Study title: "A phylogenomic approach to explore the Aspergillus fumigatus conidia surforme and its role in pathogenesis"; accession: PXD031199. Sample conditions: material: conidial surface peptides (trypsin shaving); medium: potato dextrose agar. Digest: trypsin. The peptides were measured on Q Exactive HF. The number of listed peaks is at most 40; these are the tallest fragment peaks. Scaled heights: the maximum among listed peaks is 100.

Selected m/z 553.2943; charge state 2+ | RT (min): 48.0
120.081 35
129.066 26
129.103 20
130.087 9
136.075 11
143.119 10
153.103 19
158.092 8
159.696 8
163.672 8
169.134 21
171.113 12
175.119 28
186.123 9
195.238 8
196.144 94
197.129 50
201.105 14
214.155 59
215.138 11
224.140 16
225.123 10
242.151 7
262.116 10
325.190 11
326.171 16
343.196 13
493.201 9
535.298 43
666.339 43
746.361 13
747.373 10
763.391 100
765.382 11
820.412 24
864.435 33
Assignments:
- 120.081: immonium F
- 158.092: y1-17
- 175.119: y1
- 197.129: internal-IT-18
- 214.155: a2
- 215.138: internal-IT
- 224.140: b2-18
- 225.123: b2-17
- 242.151: b2
- 262.116: internal-GGF
- 325.190: b3-18
- 326.171: b3-17
- 343.196: b3
- 535.298: y5
- 666.339: y6
- 746.361: y7-17
- 763.391: y7
- 864.435: y8
First choice: QITPMGGFVR, firm, 99%
PTMs: none | Molecular formula: C49H80N14O13S | Precursor mass error: -0.9 ppm | Share of listed intensity explained: 61% | Bond coverage: 5 of 9 | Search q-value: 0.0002 | Precursor neutral mass: 1104.574 Da | Residues whose order the peaks leave open: Q1-I2, G6-V9